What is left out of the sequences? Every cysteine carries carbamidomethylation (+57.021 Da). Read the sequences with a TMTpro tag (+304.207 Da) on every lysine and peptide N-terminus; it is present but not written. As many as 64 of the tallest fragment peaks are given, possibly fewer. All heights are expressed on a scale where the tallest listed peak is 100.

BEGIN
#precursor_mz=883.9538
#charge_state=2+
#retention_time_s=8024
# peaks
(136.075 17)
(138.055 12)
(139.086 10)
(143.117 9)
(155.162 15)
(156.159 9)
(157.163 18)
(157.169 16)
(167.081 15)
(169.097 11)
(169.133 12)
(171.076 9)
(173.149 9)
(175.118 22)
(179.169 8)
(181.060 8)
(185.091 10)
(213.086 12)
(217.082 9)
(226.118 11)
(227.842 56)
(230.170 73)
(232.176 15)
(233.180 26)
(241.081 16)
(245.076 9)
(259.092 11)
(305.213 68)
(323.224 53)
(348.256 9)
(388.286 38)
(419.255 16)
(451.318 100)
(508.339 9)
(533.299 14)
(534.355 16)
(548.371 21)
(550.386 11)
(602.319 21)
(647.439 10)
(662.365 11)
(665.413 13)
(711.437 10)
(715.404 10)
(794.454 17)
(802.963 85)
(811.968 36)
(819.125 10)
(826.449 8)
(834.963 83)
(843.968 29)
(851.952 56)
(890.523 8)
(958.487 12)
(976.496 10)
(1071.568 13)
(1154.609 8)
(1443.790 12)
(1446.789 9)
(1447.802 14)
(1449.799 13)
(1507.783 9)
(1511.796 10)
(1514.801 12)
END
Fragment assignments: y1 +K at 451.318, y3 +LM(+15.99) at 711.437, b1 +N at 419.255, b2 +N at 533.299, y2-64 at 534.355, y3-64 at 647.439, y5-64 at 890.523, b3-98 at 602.319, b4-98 at 715.404, b6-98 at 958.487, b7-98 at 1071.568, prec-98^2 at 834.963, prec-64^2 at 851.952, whole tag at 305.213
Call: NNS(+79.97)LNELM(+15.99)K
Assignment confidence: confident, 99%
Next best: nothing close
Monoisotopic mass: 1765.8931 Da | Share of listed intensity explained: 33% | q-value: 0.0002 | Source protein: Protein strawberry notch homolog 1 (SBNO1, A3KN83) | Position in protein: 160-168 | Observed mass: 1765.893 Da | Order not fixed by the main ion series: S3-E6, L7-M8

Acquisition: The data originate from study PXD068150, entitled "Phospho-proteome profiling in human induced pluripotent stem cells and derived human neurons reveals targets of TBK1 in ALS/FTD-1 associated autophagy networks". Derived from Homo sapiens. Recorded for this sample: method: TMTpro 18-plex, Orbitrap HCD MS2. Protein digestion was performed with trypsin. The method of fragmentation was HCD.